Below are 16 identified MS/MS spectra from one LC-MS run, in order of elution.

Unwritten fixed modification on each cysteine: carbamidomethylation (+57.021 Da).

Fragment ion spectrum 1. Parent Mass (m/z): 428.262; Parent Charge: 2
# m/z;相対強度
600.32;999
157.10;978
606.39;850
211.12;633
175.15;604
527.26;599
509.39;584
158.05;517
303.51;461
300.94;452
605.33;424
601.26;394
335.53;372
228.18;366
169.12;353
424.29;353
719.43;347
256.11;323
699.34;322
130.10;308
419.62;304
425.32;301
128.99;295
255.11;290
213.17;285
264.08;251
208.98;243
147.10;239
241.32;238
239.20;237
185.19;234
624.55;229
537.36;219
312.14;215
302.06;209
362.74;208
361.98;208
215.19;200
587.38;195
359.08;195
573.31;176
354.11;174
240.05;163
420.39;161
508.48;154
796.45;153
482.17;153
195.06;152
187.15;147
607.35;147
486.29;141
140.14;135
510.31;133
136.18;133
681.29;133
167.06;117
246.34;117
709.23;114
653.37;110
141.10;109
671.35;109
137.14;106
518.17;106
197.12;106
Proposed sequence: RVPALSGR
Reliability: 99%
Mods: none
Theoretical neutral mass: 854.5086 Da
Backbone bonds with an ion: 5 of 7
Peak assignments:
175.15,y1
600.32,y6
300.94,y6++
699.34,y7
256.11,b2
424.29,b4
537.36,b5
681.29,b7
157.10,y1-H2O
486.29,y5-NH3
239.20,b2-NH3
606.39,b6-H2O
228.18,a2
419.62,prec-H2O++
601.26,y6 13C

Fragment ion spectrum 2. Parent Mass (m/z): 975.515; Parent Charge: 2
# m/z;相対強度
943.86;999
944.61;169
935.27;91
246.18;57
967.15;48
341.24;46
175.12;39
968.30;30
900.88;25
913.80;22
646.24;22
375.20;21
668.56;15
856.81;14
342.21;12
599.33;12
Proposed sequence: ALRPLPVAHKEM(ox)SEEAR
Reliability: 90%
Mods: oxidation on M12
Theoretical neutral mass: 1949.0153 Da
Backbone bonds with an ion: 4 of 16
Peak assignments:
175.12,y1
246.18,y2
375.20,y3
341.24,b3

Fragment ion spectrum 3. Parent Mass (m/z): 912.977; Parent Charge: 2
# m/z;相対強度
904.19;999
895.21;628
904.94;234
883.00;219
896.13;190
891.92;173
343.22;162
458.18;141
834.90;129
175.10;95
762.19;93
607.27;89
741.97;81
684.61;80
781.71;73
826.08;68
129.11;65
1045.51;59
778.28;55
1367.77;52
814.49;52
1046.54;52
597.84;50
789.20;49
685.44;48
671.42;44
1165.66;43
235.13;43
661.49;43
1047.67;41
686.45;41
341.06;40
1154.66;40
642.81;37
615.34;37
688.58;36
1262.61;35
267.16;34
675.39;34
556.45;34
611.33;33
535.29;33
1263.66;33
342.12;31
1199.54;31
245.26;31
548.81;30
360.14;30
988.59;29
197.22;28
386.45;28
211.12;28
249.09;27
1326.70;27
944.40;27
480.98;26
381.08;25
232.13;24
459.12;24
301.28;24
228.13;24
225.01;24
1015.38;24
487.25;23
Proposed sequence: ARDDGRPLHAEVGYIR
Reliability: 90%
Mods: none
Theoretical neutral mass: 1823.9391 Da
Backbone bonds with an ion: 7 of 15
Peak assignments:
175.10,y1
607.27,y5
944.40,y8
1154.66,y10
1367.77,y12
741.97,y13++
228.13,b2
343.22,b3
458.18,b4
671.42,b6
211.12,b2-NH3
487.25,a5
904.19,prec-H2O++
459.12,b4 13C

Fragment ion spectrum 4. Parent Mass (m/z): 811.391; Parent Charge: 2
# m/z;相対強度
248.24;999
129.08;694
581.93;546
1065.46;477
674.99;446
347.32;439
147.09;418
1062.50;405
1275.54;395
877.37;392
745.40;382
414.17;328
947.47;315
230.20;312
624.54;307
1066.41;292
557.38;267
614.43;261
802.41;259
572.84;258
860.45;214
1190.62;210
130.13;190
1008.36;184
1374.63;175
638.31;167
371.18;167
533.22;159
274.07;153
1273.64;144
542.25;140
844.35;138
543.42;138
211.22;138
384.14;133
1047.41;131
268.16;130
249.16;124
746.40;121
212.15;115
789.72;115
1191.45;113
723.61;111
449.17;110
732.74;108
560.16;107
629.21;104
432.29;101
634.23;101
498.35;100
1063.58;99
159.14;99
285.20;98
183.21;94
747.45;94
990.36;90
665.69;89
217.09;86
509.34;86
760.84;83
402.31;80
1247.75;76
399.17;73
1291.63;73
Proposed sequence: TGDGTKDSDMGPLVTK
Reliability: 99%
Mods: none
Theoretical neutral mass: 1620.7665 Da
Backbone bonds with an ion: 15 of 15
Peak assignments:
147.09,y1
248.24,y2
347.32,y3
557.38,y5
614.43,y6
745.40,y7
860.45,y8
947.47,y9
1062.50,y10
1190.62,y11
1291.63,y12
674.99,y13++
760.84,y15++
159.14,b2
274.07,b3
432.29,b5
560.16,b6
877.37,b9
1008.36,b10
1065.46,b11
533.22,b11++
581.93,b12++
1275.54,b13
1374.63,b14
129.08,y1-H2O
1273.64,y12-H2O
414.17,b5-H2O
542.25,b6-H2O
990.36,b10-H2O
1047.41,b11-H2O
1247.75,a13
802.41,prec-H2O++
746.40,y7 13C
1063.58,y10 13C
1066.41,b11 13C
1191.45,y11 13C

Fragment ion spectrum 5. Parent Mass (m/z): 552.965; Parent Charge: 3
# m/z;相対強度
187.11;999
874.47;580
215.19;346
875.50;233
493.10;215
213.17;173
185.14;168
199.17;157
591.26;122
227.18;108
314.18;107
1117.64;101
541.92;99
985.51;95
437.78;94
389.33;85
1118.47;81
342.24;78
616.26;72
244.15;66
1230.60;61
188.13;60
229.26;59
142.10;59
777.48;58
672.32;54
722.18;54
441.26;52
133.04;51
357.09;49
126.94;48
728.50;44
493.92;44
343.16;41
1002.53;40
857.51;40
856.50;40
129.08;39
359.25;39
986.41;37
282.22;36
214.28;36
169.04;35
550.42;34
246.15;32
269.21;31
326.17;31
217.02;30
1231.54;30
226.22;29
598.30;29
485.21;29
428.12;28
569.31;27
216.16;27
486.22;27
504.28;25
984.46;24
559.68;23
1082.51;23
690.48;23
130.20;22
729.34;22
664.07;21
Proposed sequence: DVVLLDQPSVSDNKK
Reliability: 99%
Mods: none
Theoretical neutral mass: 1655.8730 Da
Backbone bonds with an ion: 11 of 14
Peak assignments:
389.33,y3
504.28,y4
591.26,y5
690.48,y6
777.48,y7
874.47,y8
437.78,y8++
1002.53,y9
1117.64,y10
1230.60,y11
215.19,b2
314.18,b3
856.50,y8-H2O
857.51,y8-NH3
985.51,y9-NH3
187.11,a2
493.10,y9-H2O++ or y9-NH3++
875.50,y8 13C
986.41,y9-NH3 13C
1118.47,y10 13C
1231.54,y11 13C

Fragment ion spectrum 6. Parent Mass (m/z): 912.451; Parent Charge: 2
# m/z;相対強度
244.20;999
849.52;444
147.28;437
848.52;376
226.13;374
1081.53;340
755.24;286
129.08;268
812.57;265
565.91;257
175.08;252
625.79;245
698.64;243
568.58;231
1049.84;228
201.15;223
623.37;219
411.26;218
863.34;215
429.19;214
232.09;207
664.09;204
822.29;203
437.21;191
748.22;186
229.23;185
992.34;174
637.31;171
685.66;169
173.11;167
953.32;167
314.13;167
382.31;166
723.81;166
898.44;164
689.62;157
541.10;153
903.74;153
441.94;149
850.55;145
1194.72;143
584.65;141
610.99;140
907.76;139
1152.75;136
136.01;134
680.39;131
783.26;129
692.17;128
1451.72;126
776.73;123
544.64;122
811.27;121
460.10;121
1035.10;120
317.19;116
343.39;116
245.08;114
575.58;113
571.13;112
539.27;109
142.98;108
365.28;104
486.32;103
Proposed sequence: EVAEHGGMAQAISEGIPK
Reliability: 99%
Mods: none
Theoretical neutral mass: 1822.8883 Da
Backbone bonds with an ion: 9 of 17
Peak assignments:
147.28,y1
244.20,y2
698.64,y14++
229.23,b2
429.19,b4
623.37,b6
680.39,b7
811.27,b8
1081.53,b11
1194.72,b12
129.08,y1-H2O
226.13,y2-H2O
411.26,b4-H2O
201.15,a2
903.74,prec-H2O++

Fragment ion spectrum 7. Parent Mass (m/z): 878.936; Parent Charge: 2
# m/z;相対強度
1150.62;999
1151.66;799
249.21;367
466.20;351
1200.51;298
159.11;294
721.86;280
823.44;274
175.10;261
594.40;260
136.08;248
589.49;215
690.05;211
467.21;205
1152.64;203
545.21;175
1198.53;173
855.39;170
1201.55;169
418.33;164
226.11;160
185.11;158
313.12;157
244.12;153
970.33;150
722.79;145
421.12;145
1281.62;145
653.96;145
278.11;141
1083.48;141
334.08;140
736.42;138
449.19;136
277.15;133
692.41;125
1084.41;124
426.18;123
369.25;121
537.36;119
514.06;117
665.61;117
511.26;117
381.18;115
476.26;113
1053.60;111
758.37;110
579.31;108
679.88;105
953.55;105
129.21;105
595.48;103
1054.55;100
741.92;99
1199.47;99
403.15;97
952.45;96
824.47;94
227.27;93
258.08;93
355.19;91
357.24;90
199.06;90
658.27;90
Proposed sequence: YLGSWPTESAAGAPPPR
Reliability: 99%
Mods: none
Theoretical neutral mass: 1755.8580 Da
Backbone bonds with an ion: 13 of 16
Peak assignments:
175.10,y1
369.25,y3
466.20,y4
537.36,y5
594.40,y6
736.42,y8
823.44,y9
952.45,y10
1053.60,y11
1150.62,y12
277.15,b2
334.08,b3
421.12,b4
403.15,b4-H2O
249.21,a2
579.31,a5
159.11,immonium W
595.48,y6 13C
824.47,y9 13C
1151.66,y12 13C

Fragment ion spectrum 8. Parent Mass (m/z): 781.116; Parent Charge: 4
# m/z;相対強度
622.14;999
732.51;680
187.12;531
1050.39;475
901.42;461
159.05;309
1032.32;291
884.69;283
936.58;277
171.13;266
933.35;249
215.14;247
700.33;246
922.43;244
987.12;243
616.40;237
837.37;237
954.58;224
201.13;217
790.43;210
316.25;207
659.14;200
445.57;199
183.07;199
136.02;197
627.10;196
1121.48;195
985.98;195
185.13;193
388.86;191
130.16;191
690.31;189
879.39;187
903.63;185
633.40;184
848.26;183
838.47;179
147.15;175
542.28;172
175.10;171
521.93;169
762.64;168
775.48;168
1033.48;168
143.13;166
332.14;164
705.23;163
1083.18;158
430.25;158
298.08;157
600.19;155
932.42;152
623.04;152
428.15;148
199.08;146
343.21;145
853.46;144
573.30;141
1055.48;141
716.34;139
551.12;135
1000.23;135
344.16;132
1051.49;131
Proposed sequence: WDKDADGIVTLTLDDPTGSANVM(ox)NEHYK
Reliability: 99%
Mods: oxidation on M23
Theoretical neutral mass: 3120.4346 Da
Backbone bonds with an ion: 12 of 27
Peak assignments:
147.15,y1
690.31,y5
837.37,y6
936.58,y7
1050.39,y8
1121.48,y9
633.40,y11++
732.51,y13++
954.58,y17++
430.25,b3
616.40,b5
901.42,b8
136.02,immonium Y
159.05,immonium W
1051.49,y8 13C

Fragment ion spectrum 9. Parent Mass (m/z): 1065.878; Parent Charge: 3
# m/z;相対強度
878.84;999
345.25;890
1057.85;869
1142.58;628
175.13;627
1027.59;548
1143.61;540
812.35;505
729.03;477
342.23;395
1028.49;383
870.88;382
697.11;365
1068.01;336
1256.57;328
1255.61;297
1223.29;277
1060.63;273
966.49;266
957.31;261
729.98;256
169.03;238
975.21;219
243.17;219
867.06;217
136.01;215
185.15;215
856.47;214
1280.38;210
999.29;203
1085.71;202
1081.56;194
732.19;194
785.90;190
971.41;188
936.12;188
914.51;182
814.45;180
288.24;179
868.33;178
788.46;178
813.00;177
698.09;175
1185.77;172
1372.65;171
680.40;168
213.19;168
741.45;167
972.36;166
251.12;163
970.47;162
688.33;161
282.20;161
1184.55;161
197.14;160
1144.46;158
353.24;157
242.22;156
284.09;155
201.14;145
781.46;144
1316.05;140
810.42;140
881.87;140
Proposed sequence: APLVTVDRVDQFDIYAHLDGGGPSGQAGALR
Reliability: 90%
Mods: none
Theoretical neutral mass: 3194.6109 Da
Backbone bonds with an ion: 13 of 30
Peak assignments:
175.13,y1
288.24,y2
856.47,y9
970.47,y11
1027.59,y12
1142.58,y13
1255.61,y14
697.11,y15++
870.88,y18++
169.03,b2
282.20,b3
729.03,b13++
785.90,b14++
867.06,b15++
971.41,b17++
342.23,y3-NH3
741.45,y8-H2O
353.24,a4
136.01,immonium Y
1028.49,y12 13C
1143.61,y13 13C

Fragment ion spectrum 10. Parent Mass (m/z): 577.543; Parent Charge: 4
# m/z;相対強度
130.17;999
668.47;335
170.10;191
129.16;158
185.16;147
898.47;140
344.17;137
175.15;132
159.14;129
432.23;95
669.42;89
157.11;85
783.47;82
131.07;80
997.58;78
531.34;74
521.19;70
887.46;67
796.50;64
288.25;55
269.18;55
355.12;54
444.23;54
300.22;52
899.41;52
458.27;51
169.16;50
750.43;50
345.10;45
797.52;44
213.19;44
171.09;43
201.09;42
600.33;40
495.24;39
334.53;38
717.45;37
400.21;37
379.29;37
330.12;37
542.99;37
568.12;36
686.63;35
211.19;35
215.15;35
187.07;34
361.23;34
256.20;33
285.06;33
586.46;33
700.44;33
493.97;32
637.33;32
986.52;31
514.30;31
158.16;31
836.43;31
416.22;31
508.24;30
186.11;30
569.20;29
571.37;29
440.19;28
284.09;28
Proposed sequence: LHQGVDGEVVTWVHELEFGR
Reliability: 90%
Mods: none
Theoretical neutral mass: 2306.1444 Da
Backbone bonds with an ion: 7 of 19
Peak assignments:
175.15,y1
508.24,y4
750.43,y6
887.46,y7
986.52,y8
637.33,y10++
836.43,b8
157.11,y1-H2O
215.15,y2-NH3
159.14,immonium W

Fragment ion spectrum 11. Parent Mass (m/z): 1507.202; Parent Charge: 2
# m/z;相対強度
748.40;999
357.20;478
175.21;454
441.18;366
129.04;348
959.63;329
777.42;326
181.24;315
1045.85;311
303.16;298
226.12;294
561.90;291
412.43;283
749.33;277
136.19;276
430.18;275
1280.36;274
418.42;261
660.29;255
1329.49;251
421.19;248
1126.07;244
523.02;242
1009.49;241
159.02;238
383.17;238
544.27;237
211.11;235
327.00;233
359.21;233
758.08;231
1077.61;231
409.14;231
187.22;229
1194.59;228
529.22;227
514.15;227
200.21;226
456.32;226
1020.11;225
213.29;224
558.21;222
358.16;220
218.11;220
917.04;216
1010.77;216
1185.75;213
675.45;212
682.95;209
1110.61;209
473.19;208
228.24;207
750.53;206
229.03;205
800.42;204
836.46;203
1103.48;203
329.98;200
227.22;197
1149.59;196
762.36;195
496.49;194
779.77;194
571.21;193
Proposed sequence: IAYADGWFAEAHDDSSSITLDGFQIQR
Reliability: 90%
Mods: none
Theoretical neutral mass: 3012.3890 Da
Backbone bonds with an ion: 7 of 26
Peak assignments:
175.21,y1
303.16,y2
544.27,y4
748.40,y6
1077.61,y9
1045.85,y19++
777.42,b7
136.19,immonium Y
159.02,immonium W

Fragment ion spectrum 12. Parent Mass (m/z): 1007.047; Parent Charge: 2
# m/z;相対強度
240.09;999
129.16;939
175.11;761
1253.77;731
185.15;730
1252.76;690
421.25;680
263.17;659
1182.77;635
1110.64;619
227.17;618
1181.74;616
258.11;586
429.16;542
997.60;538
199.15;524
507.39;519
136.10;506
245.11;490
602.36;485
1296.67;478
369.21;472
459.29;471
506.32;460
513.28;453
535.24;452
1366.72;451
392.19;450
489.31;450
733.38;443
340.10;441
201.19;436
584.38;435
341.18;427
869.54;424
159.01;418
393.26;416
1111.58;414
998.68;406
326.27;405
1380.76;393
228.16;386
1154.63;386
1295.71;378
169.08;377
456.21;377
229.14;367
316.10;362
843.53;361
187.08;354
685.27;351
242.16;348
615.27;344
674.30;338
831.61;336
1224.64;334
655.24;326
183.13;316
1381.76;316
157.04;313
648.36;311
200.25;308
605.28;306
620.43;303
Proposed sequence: GTVYIVQAALQALTASGHGR
Reliability: 99%
Mods: none
Theoretical neutral mass: 2012.0803 Da
Backbone bonds with an ion: 14 of 19
Peak assignments:
175.11,y1
369.21,y3
513.28,y5
584.38,y6
685.27,y7
869.54,y9
997.60,y10
1110.64,y11
1181.74,y12
1252.76,y13
1380.76,y14
159.01,b2
258.11,b3
421.25,b4
136.10,immonium Y
998.68,y10 13C
1111.58,y11 13C
1381.76,y14 13C

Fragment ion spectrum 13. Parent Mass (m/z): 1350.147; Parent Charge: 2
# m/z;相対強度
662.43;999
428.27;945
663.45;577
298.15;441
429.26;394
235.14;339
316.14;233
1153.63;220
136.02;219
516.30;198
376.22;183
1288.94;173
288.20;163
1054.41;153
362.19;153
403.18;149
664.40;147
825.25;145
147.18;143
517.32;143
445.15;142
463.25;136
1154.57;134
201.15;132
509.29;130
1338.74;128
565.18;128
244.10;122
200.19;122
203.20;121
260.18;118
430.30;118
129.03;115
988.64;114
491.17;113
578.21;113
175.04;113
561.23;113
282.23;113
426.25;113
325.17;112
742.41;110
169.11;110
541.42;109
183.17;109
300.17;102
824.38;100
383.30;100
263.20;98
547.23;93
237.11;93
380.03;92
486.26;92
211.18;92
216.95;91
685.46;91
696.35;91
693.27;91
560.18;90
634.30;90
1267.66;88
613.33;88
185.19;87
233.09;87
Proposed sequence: DSIFDYTYEDIAIVNYDPHPAIK
Reliability: 99%
Mods: none
Theoretical neutral mass: 2698.2803 Da
Backbone bonds with an ion: 10 of 22
Peak assignments:
147.18,y1
260.18,y2
428.27,y4
662.43,y6
1054.41,y9
1153.63,y10
203.20,b2
316.14,b3
463.25,b4
578.21,b5
129.03,y1-H2O
298.15,b3-H2O
445.15,b4-H2O
560.18,b5-H2O
824.38,b7-H2O
175.04,a2
288.20,a3
136.02,immonium Y
1154.57,y10 13C

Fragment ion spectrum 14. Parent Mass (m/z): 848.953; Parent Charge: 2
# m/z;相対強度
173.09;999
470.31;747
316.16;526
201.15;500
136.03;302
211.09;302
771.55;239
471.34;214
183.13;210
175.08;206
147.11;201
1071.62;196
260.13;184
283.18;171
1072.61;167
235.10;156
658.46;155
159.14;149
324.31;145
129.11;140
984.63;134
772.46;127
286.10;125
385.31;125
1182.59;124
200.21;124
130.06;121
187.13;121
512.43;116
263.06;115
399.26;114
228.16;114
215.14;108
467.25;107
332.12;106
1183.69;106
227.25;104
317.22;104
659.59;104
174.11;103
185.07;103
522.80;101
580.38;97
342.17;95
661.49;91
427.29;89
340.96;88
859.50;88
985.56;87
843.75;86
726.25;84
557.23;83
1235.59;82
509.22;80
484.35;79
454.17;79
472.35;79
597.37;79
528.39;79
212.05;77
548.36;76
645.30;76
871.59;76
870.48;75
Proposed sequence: TVDFYSNVLGMPLIK
Reliability: 99%
Mods: none
Theoretical neutral mass: 1695.8906 Da
Backbone bonds with an ion: 10 of 14
Peak assignments:
147.11,y1
260.13,y2
470.31,y4
658.46,y6
771.55,y7
870.48,y8
984.63,y9
1071.62,y10
201.15,b2
316.16,b3
129.11,y1-H2O
183.13,b2-H2O
173.09,a2
136.03,immonium Y
471.34,y4 13C
772.46,y7 13C
985.56,y9 13C
1072.61,y10 13C

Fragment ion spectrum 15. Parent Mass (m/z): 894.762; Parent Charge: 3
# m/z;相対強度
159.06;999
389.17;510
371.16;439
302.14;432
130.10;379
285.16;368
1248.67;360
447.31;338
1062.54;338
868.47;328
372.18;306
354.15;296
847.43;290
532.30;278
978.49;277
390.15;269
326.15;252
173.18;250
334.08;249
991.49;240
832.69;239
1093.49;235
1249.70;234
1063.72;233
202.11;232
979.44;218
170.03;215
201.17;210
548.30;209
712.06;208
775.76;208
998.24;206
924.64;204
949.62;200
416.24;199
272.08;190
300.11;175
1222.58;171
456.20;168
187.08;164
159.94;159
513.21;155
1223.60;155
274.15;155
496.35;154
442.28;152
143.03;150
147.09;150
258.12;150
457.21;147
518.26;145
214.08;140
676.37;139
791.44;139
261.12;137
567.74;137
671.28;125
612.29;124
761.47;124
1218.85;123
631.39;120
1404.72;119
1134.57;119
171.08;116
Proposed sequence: WDSLGEFLALGASLEDMGNKTGNEK
Reliability: 99%
Mods: none
Theoretical neutral mass: 2681.2643 Da
Backbone bonds with an ion: 17 of 24
Peak assignments:
147.09,y1
447.31,y4
548.30,y5
676.37,y6
847.43,y8
978.49,y9
1093.49,y10
1222.58,y11
712.06,y13++
775.76,y15++
832.69,y16++
924.64,y18++
998.24,y19++
1062.54,y20++
1248.67,y24++
302.14,b2
389.17,b3
130.10,y1-NH3
258.12,y2-H2O
371.16,b3-H2O
274.15,a2
991.49,a9
159.06,immonium W
979.44,y9 13C
1223.60,y11 13C

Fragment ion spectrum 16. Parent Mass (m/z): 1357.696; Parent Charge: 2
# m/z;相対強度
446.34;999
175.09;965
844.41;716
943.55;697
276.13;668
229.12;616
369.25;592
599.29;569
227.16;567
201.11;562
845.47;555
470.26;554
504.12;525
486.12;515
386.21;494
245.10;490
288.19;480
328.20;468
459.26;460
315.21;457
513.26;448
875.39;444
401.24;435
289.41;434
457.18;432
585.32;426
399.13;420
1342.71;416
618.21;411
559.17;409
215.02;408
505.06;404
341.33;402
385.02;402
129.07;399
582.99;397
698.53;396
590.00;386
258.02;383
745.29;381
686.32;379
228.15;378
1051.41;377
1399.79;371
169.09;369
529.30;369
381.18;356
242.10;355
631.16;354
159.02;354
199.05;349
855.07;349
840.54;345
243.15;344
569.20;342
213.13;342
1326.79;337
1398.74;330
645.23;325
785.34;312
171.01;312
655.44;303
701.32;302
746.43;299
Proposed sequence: STADELVETAEGLGGLDIVVNNAGITR
Reliability: 90%
Mods: none
Theoretical neutral mass: 2713.3770 Da
Backbone bonds with an ion: 8 of 26
Peak assignments:
175.09,y1
276.13,y2
446.34,y4
745.29,y7
844.41,y8
943.55,y9
1398.74,y14
504.12,b5
171.01,b2-H2O
242.10,b3-H2O
486.12,b5-H2O

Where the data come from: Biological source: Mycolicibacterium smegmatis. enzyme=trypsin. Acquisition was done on Orbitrap Fusion. Low-resolution MS/MS; allow 0.5 m/z on fragment masses.